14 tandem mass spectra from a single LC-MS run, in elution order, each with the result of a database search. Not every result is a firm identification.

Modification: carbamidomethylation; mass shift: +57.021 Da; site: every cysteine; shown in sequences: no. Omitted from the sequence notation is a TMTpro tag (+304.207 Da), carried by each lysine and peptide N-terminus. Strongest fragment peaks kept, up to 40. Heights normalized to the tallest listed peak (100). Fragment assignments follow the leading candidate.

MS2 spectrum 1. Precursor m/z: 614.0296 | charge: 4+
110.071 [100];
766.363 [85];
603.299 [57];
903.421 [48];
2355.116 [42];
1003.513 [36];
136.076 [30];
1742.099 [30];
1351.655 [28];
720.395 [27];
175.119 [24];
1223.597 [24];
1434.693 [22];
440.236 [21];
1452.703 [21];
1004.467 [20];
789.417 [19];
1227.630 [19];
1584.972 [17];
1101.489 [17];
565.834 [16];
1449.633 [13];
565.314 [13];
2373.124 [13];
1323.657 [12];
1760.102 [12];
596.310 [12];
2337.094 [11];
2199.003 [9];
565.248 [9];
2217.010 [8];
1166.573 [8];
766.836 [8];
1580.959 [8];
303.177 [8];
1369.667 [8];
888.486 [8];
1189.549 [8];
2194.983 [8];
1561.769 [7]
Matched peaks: y1 +R = 175.119; y2 +Q = 303.177; y3 +H = 440.236; y4 +Y = 603.299; y5 +Y = 766.363; y6 +H = 903.421; y7 +T = 1004.467; y9 +GQ = 1189.549; b4 = 720.395; b7 +S[+79.9663]VD = 1101.489; b10 +YGQ = 1449.633; b5-H3PO4 = 789.417; b6-H3PO4 = 888.486; b7-H3PO4 = 1003.513; b8-H3PO4 = 1166.573; b9-H3PO4 = 1223.597; b10-H3PO4 = 1351.655; b11-H3PO4 = 1452.703; b11-H2O^2 = 766.836; imm H = 110.071; imm Y = 136.076
Top hit: GRSDS[+79.9663]VDYGQTHYYHQR
Probability: 95%

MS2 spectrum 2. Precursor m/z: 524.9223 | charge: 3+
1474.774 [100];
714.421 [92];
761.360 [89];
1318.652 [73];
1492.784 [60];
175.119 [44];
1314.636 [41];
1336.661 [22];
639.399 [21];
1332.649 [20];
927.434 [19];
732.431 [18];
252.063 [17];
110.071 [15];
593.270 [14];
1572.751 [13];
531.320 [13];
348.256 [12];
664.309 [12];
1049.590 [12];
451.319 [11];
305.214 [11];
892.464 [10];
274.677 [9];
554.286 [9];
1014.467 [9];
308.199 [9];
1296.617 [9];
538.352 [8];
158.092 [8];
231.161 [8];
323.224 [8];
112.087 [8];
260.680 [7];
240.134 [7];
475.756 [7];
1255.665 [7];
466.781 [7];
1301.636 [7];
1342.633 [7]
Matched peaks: y1 +R = 175.119; y5 = 593.270; y6 +A = 664.309; y7 +P = 761.360; b1^2 +R = 231.161; b2^2 +S = 274.677; y1-NH3 = 158.092; y9-H3PO4 = 927.434; y10-H3PO4 = 1014.467; b2-NH3 = 531.320; b4-H3PO4 = 714.421; precursor = 1572.751; internal PAA = 240.134; imm R-NH3 = 112.087; cleaved tag = 305.214
Top hit: RSPS[+79.9663]PAAMSER
Probability: 99%

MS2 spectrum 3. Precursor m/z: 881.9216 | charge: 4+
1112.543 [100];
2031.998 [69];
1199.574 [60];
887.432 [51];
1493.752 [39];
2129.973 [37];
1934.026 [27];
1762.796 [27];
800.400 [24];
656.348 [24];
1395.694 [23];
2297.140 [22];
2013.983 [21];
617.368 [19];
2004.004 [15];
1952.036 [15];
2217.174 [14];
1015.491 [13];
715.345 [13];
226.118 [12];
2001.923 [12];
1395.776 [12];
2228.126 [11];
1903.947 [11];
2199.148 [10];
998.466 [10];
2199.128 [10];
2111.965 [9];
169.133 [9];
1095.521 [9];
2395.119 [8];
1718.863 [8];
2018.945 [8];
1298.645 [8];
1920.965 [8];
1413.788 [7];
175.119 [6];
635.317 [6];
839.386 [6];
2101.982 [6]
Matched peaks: y1 +R = 175.119; y5 = 656.348; y7 +GS = 800.400; y8 +S = 887.432; y9 +Q = 1015.491; y10 +P = 1112.543; y11 +S = 1199.574; y12 +V = 1298.645; y13 +P = 1395.694; b3 +SRS[+79.9663] = 715.345; b14 = 2001.923; b15 +Q = 2129.973; y9-NH3 = 998.466; y10-NH3 = 1095.521; b3-H3PO4 = 617.368; b10-H3PO4 = 1493.752; b12-H3PO4 = 1718.863; b14-H3PO4 = 1903.947; b15-H3PO4 = 2031.998; b15-H2O = 2111.965; b17-H3PO4 = 2228.126; b18-H2O = 2395.119; a15 = 2101.982; internal PQ = 226.118
Top hit: SRS[+79.9663]PSQQRLS[+79.9663]PQGQQPVSPQSGSPQQQR
Probability: 45%
Alternatives: S[+79.9663]RSPSQQRLS[+79.9663]PQGQQPVSPQSGSPQQQR (25%); SRS[+79.9663]PS[+79.9663]QQRLSPQGQQPVSPQSGSPQQQR (10%); S[+79.9663]RSPS[+79.9663]QQRLSPQGQQPVSPQSGSPQQQR (5%)
The doubt is over which residue is modified.

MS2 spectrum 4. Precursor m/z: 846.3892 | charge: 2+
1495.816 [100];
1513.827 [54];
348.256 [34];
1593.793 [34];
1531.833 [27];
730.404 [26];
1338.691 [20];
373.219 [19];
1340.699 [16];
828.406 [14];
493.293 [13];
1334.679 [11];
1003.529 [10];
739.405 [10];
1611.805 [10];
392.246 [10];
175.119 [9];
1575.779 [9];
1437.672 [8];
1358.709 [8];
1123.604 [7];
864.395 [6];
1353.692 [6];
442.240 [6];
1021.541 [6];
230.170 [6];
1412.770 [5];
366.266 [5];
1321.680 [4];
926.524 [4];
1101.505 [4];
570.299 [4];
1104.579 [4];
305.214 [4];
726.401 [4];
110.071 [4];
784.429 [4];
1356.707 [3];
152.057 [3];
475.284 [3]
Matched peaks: y1 +R = 175.119; y3 +PT = 373.219; y7 = 864.395; b1 +S = 392.246; b2 +T = 493.293; y4-H3PO4 = 442.240; y5-H3PO4 = 570.299; y10-H3PO4 = 1101.505; b2-H2O = 475.284; b5-H3PO4 = 730.404; b7-H3PO4 = 926.524; cleaved tag = 305.214
Top hit: STPAS[+79.9663]PVQS[+79.9663]PTR
Probability: 95%

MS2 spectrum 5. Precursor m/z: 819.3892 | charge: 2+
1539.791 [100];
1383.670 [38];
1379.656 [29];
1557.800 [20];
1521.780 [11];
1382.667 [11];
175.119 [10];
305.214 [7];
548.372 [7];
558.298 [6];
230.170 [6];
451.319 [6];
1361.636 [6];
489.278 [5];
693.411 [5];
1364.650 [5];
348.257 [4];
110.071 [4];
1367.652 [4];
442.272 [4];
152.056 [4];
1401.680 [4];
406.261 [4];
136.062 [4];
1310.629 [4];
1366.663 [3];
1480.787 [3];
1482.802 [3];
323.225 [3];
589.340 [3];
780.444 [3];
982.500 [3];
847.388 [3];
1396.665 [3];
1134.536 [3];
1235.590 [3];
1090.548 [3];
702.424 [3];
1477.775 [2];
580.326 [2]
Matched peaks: y1 +R = 175.119; y4 +SNL = 489.278; b1 +T = 406.261; b3 +SS = 580.326; b4 +L = 693.411; b5 +S = 780.444; b7 +SD = 982.500; y5-H3PO4 = 558.298; y8-H3PO4 = 847.388; y11-H3PO4 = 1134.536; cleaved tag = 305.214
Top hit: TSSLSSDS[+79.9663]SNLR
Probability: 85%

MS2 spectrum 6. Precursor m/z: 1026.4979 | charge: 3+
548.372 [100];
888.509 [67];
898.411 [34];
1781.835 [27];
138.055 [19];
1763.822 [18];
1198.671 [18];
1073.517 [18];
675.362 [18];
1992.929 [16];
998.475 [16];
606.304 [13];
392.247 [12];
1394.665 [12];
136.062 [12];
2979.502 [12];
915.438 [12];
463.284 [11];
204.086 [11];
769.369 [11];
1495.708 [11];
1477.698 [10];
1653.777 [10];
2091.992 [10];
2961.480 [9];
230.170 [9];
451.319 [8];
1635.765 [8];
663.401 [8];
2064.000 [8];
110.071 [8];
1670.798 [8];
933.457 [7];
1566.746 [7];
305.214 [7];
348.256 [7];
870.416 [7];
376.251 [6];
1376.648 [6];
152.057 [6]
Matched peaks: y1 +K = 451.319; y2 +P = 548.372; y3 +D = 663.401; y5 +PQ = 888.509; y8 +PNV = 1198.671; b1 +S = 392.247; b2 +A = 463.284; b4 +PD = 675.362; b7 +GSN = 933.457; b9-H3PO4 = 1073.517; b12-H3PO4 = 1394.665; b13-H3PO4 = 1495.708; b14-H3PO4 = 1566.746; b15-H3PO4 = 1653.777; b16-H3PO4 = 1781.835; b18-H3PO4 = 1992.929; b19-H3PO4 = 2091.992; imm H = 110.071; cleaved tag = 305.214
Top hit: SAPDGSNAS[+79.9663]PSHTASQPNVPQDPK
Probability: 90%
Alternatives: SAPDGSNASPS[+79.9663]HTASQPNVPQDPK (5%)
The doubt is over which residue is modified.

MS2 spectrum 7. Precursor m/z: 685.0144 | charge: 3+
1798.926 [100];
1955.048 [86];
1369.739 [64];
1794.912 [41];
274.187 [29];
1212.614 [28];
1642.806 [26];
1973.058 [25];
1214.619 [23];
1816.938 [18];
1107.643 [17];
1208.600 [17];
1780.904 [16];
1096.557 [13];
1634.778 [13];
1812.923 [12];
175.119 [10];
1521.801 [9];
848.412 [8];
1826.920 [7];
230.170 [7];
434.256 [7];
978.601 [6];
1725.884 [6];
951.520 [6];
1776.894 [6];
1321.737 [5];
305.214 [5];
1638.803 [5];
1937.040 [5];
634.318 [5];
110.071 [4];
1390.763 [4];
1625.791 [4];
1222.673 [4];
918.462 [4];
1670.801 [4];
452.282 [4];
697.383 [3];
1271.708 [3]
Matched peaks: y1 +R = 175.119; y6 = 978.601; y7 +E = 1107.643; y8 +D = 1222.673; y9 +V = 1321.737; b1 +E = 434.256; y10-H3PO4 = 1390.763; y11-H3PO4 = 1521.801; b3-H3PO4 = 634.318; b5-H3PO4 = 848.412; cleaved tag = 305.214
Top hit: EMS[+79.9663]VDESKQVGR
Probability: 90%

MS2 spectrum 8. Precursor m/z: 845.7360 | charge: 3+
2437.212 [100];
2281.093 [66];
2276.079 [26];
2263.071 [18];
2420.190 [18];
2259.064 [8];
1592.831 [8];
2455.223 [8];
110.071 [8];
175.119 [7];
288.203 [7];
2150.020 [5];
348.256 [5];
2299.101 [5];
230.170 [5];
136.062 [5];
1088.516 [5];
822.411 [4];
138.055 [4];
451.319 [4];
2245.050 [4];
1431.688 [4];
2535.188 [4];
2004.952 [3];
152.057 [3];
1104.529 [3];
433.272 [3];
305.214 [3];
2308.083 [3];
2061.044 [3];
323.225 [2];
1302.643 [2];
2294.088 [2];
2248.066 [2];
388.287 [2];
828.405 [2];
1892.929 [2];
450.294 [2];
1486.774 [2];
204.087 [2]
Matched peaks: y1 +R = 175.119; y2 +L = 288.203; y6 = 822.411; y8 +HE = 1088.516; y10 +TL = 1302.643; y11 +E = 1431.688; b1 +Q = 433.272; y16-H3PO4 = 2004.952; b10-H3PO4 = 1486.774; b13-H3PO4 = 1892.929; b15-H3PO4 = 2150.020; precursor = 2535.188; imm H = 110.071; cleaved tag = 305.214
Top hit: QS[+79.9663]FNSRETLHEYNQELR
Probability: 65%
Alternatives: QSFNS[+79.9663]RETLHEYNQELR (35%)
The doubt is over which residue is modified.

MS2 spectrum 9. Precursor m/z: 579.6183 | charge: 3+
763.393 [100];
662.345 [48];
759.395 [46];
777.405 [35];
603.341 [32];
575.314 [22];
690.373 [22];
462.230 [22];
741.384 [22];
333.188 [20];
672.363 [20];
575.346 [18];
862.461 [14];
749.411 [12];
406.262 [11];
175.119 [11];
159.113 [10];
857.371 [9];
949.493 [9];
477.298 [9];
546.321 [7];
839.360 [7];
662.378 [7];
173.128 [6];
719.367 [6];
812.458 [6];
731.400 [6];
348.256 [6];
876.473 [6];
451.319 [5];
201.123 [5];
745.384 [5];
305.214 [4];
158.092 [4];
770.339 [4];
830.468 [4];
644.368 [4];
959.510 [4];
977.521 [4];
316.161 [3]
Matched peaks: y1 +R = 175.119; y3 +GT = 333.188; y4 +E = 462.230; y5 +L = 575.314; y6 +S = 662.345; y7 +T = 763.393; y8 +V = 862.461; y9 +S = 949.493; b1 +T = 406.262; b2 +A = 477.298; y1-NH3 = 158.092; y3-NH3 = 316.161; y7-H2O = 745.384; b3-H3PO4 = 546.321; b4-H3PO4 = 603.341; b5-H3PO4 = 690.373; b5-H2O = 770.339; b6-H3PO4 = 777.405; b6-H2O = 857.371; b7-H3PO4 = 876.473; b8-H3PO4 = 977.521; internal VT-CO = 173.128; internal VT = 201.123; cleaved tag = 305.214
Top hit: TAS[+79.9663]GSSVTSLEGTR
Probability: 95%

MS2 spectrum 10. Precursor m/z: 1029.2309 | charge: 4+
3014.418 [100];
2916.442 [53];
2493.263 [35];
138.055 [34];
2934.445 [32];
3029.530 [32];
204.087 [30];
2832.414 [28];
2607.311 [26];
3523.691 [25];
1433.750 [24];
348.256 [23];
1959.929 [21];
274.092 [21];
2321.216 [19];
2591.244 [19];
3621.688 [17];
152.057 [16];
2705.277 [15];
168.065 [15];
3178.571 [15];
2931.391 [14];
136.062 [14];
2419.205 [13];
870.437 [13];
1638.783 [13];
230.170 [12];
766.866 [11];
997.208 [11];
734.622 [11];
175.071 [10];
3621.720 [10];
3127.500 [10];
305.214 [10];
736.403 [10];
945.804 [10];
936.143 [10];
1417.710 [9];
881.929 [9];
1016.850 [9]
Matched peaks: b13 = 2419.205; b15 +GD = 2591.244; b16 +N = 2705.277; b18 +PE = 2931.391; b21^2 +TIM = 1638.783; b25 = 3621.688; y2-H2O = 175.071; b8-H3PO4 = 1433.750; b13-H3PO4 = 2321.216; b15-H3PO4 = 2493.263; b16-H3PO4 = 2607.311; b19-H3PO4 = 2934.445; b19-H2O = 3014.418; b20-H2O = 3127.500; b21-H3PO4 = 3178.571; b25-H3PO4 = 3523.691; cleaved tag = 305.214
Top hit: SKSDNSS[+79.9663]HPQKDDGDNPETIMSSGNVNSSS
Probability: 30%
Alternatives: SKS[+79.9663]DNSSHPQKDDGDNPETIMSSGNVNSSS (25%); SKSDNS[+79.9663]SHPQKDDGDNPETIMSSGNVNSSS (25%); S[+79.9663]KSDNSSHPQKDDGDNPETIMSSGNVNSSS (15%)
The doubt is over which residue is modified.

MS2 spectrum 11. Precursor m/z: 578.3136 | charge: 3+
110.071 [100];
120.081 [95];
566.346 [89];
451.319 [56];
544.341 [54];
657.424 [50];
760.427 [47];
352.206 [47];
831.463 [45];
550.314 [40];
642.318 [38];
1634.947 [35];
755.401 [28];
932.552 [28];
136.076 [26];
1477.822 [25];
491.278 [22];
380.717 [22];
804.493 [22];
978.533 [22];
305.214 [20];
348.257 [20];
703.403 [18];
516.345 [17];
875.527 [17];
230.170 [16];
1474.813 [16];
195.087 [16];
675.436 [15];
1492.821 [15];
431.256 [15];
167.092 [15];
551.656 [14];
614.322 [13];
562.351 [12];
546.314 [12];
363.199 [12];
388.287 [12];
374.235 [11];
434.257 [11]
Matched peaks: y1 +K = 451.319; y2 +D = 566.346; y3 +H = 703.403; y3^2 = 352.206; y4 +G = 760.427; y4^2 = 380.717; y5 +A = 831.463; y6 +F = 978.533; y7^2 +I = 546.314; b3 +S[+79.9663]GI = 642.318; b4 +I = 755.401; b2-H3PO4 = 431.256; b3-H3PO4 = 544.341; b4-H3PO4 = 657.424; b5-H3PO4 = 804.493; b6-H3PO4 = 875.527; b7-H3PO4 = 932.552; a3 = 614.322; internal GH-CO = 167.092; internal GH = 195.087; imm H = 110.071; imm F = 120.081; cleaved tag = 305.214
Top hit: S[+79.9663]GIIFAGHDK
Probability: 99%

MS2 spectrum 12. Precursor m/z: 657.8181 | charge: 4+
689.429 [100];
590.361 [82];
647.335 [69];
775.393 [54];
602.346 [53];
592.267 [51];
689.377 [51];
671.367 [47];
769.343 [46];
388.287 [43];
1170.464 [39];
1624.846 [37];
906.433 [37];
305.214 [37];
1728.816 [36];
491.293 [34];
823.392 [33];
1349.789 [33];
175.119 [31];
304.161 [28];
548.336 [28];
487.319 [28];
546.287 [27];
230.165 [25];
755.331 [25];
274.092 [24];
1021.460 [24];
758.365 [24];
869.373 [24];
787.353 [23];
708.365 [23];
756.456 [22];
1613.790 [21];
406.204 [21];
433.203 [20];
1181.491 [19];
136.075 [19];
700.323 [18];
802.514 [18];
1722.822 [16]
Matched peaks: y1 +R = 175.119; y2 +E = 304.161; y3 +E = 433.203; y4 +L = 546.287; y5 +T = 647.335; y6 +Q = 775.393; y7 +M = 906.433; y8 +D = 1021.460; y9 +C = 1181.491; y10 +K = 1613.790; y11 +D = 1728.816; b3 +S[+79.9663]LD = 700.323; b4 +S = 787.353; b9 = 1722.822; y6-NH3 = 758.365; b2-H3PO4 = 487.319; b3-H3PO4 = 602.346; b4-H3PO4 = 689.377; b4-H2O = 769.343; b7-H3PO4 = 1349.789; b9-H3PO4 = 1624.846; internal DK = 548.336; internal DKC = 708.365; internal DKCD = 823.392; cleaved tag = 305.214
Top hit: S[+79.9663]LDSLDKCDMQTLEER
Probability: 99%
Apparently also in the isolation window: WVVIGDENYGEGSSR (3+), giving y4 = 406.204; b2 = 590.361; y6 = 592.267; b3 = 689.429; y7 = 755.331; b4 = 802.514; y8 = 869.373; y11 = 1170.464

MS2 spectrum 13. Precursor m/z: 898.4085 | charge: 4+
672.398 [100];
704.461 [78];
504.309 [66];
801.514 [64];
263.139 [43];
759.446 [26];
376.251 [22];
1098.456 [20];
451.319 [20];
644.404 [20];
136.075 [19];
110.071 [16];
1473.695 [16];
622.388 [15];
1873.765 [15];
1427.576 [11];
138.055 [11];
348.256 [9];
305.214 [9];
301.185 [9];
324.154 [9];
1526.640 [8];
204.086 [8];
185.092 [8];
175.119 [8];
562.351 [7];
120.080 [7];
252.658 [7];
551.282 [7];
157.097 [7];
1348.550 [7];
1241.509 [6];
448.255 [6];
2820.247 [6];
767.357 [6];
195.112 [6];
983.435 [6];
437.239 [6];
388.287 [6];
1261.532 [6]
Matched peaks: y2 +PF = 263.139; y8 = 983.435; b1 +A = 376.251; b2 +Q = 504.309; b4 +PA = 672.398; y14-H3PO4 = 1473.695; a1 = 348.256; a4 = 644.404; internal PPE = 324.154; internal PPEL = 437.239; internal PPELN = 551.282; imm F = 120.080; imm Y = 136.075; cleaved tag = 305.214
Top hit: AQPAPPELNSESEDYSPSSSETVRS[+79.9663]PNSPF
Probability: 25%
Alternatives: AQPAPPELNSESEDYSPSSSETVRSPNS[+79.9663]PF (25%)
The doubt is over which residue is modified.

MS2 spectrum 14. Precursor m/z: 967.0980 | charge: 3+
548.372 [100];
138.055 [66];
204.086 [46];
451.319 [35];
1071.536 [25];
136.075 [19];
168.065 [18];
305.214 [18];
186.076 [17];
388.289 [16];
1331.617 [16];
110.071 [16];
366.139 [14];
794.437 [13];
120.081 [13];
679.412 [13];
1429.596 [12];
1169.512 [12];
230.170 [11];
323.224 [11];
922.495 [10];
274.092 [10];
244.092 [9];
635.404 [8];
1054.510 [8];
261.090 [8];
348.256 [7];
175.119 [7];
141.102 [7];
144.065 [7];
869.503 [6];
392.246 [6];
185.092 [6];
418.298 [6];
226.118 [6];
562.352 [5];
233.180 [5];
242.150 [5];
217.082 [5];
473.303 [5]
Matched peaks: y1 +K = 451.319; y2 +P = 548.372; y3 +M = 679.412; y4 +D = 794.437; y5 +Q = 922.495; b1 +S = 392.246; b3 +VA = 562.352; b2-H2O = 473.303; b8-H3PO4 = 1169.512; b10-H3PO4 = 1429.596; imm Y = 136.075; cleaved tag = 305.214
Top hit: SVAS[+79.9663]NQS[+79.9663]EMEYSSLQDMPK
Probability: 95%

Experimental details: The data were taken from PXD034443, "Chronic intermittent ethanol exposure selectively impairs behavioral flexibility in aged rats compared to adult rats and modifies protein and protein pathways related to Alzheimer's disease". The sample was obtained from Rattus norvegicus. Recorded for this sample: material: hippocampus; time: aged (70 weeks old at start); extract: phosphopeptide enrichment; tmt mix: ethanol gavage and water gavage rats; fraction: 4. For digestion, trypsin was used. Note that the instrument was Q Exactive HF.